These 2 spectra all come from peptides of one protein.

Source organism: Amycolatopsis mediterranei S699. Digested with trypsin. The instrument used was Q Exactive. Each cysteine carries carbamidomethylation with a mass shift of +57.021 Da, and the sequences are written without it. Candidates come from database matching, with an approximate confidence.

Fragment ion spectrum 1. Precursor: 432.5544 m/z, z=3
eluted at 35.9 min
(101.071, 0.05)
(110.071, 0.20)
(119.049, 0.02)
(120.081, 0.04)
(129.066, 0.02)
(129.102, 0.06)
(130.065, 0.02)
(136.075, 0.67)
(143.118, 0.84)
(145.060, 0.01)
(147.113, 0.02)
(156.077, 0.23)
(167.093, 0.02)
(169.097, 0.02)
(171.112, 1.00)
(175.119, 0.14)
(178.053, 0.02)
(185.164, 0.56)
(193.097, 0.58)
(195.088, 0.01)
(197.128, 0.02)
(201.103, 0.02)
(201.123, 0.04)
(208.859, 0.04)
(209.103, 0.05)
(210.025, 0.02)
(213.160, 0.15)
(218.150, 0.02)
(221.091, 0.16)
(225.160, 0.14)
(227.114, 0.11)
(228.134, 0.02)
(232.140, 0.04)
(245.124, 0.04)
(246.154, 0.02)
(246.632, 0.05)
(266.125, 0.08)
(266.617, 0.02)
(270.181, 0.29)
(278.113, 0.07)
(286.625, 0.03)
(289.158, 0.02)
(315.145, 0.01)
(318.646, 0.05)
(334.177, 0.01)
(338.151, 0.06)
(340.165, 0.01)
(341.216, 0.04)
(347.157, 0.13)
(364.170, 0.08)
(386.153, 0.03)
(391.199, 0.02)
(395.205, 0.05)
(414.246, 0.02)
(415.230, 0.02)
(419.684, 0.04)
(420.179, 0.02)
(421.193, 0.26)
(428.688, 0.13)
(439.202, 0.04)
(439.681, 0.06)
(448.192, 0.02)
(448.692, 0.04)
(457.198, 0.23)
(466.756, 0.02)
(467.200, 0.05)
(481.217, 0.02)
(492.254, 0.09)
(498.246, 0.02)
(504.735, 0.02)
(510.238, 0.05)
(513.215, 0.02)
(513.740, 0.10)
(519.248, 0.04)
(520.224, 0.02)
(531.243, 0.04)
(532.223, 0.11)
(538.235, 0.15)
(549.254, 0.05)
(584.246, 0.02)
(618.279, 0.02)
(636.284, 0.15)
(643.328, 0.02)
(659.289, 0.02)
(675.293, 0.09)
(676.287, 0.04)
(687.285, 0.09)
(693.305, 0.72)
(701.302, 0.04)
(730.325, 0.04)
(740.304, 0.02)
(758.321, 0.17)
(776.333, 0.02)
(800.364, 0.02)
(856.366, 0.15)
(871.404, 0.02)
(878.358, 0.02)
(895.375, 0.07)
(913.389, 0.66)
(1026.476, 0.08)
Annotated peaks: 101.071 imm(Q) | 110.071 imm(H) | 136.075 imm(Y) | 143.118 a2+ | 145.060 internal-GS | 156.077 y1+ | 167.093 internal-GH-CO | 171.112 b2+ | 185.164 internal-VI-CO | 193.097 internal-GY-CO | 195.088 internal-GH | 209.103 y2-H2O+ | 213.160 internal-VI | 221.091 internal-GY | 227.114 y2+ | 266.125 internal-GHA | 266.617 y5-NH3++ | 270.181 b3+ | 278.113 internal-GYG | 318.646 y6++ | 334.177 internal-IGY | 338.151 y7-H2O++ | 341.216 internal-AVIG | 347.157 y7++ | 364.170 y3+ | 391.199 internal-IGYG | 419.684 y8-H2O++ | 420.179 y8-NH3++ | 421.193 y4+ | 428.688 y8++ | 448.192 y9-H2O++ | 457.198 y9++ | 504.735 y10-H2O++ | 513.740 y10++ | 532.223 y5-NH3+ | 549.254 y5+ | 618.279 y6-H2O+ | 636.284 y6+ | 675.293 y7-H2O+ | 693.305 y7+ | 856.366 y8+ | 895.375 y9-H2O+ | 913.389 y9+ | 1026.476 y10+
Peptide: VAVIGYGSQGHAH (prob. 99%)

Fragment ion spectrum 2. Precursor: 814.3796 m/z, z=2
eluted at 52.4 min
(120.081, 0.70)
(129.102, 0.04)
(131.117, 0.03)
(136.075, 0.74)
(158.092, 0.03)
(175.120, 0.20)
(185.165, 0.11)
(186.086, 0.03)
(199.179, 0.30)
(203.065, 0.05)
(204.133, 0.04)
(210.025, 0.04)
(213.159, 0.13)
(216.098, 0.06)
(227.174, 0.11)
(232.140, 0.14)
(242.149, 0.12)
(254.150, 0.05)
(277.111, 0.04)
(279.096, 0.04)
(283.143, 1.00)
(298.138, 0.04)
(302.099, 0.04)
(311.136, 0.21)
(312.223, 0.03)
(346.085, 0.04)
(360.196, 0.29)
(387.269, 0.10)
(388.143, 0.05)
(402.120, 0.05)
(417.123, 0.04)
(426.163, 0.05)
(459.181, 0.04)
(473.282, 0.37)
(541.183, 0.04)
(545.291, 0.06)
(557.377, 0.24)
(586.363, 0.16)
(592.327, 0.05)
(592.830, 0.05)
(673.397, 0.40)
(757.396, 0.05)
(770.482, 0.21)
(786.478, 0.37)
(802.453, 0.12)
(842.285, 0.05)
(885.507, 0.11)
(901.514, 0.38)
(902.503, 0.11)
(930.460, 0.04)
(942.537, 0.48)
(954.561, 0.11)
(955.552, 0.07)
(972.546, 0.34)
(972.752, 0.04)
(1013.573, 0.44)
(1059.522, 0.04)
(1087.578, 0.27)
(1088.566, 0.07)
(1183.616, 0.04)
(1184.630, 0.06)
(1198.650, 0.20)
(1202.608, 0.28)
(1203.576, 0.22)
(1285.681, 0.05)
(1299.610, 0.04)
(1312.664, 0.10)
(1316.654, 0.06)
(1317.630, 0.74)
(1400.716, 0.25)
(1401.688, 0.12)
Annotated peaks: 120.081 imm(F) | 136.075 imm(Y) | 158.092 y1-NH3+ | 175.120 y1+ | 186.086 internal-QG | 199.179 internal-II-CO | 227.174 internal-II | 232.140 y2+ | 242.149 internal-IQ | 279.096 internal-YD | 283.143 a2+ | 302.099 internal-DDA | 311.136 b2+ | 346.085 internal-DDD | 360.196 y3+ | 417.123 internal-DDDA | 426.163 b3+ | 473.282 y4+ | 541.183 b4+ | 586.363 y5+ | 673.397 y6+ | 786.478 y7+ | 842.285 b7+ | 901.514 y8+ | 972.546 y9+ | 1087.578 y10+ | 1202.608 y11+ | 1299.610 y12-H2O+ | 1317.630 y12+
Peptide: FYDDDADLSIIQGR (prob. 90%)

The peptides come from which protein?
Ketol-acid reductoisomerase (NADP(+)) (ilvC, A0A9R0NT84).

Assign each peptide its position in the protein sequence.
FYDDDADLSIIQGR (6-19), VAVIGYGSQGHAH (21-33).

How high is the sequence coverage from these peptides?
8% (27 of 337 residues).